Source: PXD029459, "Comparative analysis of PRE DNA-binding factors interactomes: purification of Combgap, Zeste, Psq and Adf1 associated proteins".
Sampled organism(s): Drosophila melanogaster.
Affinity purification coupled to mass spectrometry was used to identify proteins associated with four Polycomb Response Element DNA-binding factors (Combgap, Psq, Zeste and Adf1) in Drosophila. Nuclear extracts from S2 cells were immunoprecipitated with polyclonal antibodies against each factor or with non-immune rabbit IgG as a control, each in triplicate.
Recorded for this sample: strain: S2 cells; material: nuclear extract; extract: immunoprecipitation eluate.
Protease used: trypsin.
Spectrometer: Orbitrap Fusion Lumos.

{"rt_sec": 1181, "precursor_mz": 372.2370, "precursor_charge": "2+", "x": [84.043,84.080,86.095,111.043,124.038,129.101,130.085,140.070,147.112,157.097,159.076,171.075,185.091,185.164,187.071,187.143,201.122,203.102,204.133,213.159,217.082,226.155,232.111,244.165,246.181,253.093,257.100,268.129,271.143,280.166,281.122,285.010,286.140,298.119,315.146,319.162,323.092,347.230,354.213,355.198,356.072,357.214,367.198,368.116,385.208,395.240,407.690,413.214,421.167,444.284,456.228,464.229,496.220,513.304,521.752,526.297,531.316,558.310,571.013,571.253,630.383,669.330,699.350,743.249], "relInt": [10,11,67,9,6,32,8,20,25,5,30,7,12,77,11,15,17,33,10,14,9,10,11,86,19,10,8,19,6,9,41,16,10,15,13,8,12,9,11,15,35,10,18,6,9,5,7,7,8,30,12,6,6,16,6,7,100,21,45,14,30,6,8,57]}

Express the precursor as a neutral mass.
Applying (m/z − 1.00728) × 2 yields 742.459 Da.

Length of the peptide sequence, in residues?
Residue count: 7.

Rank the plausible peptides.
LVSPTVK
Reliability: very strong, 99%

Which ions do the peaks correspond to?
y5 531.316 | a2 185.164 | imm. L/I 86.095 | y1-H2O 129.101 | y6 630.383 | y4 444.284 | y1 147.112 | int(SPT-H2O) 268.129 | y2 246.181 | y5-H2O 513.304 | b2 213.159 | imm. K-NH3 84.080 | int(SPT) 286.140 | int(VSPT) 385.208 | y3 347.230 | y1-NH3 130.085

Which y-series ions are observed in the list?
y1, y2, y3, y4, y5 and y6.

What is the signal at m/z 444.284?
The peak at m/z 444.284 comes from y4, that is, the last 4 residues (PTVK), charge 1+.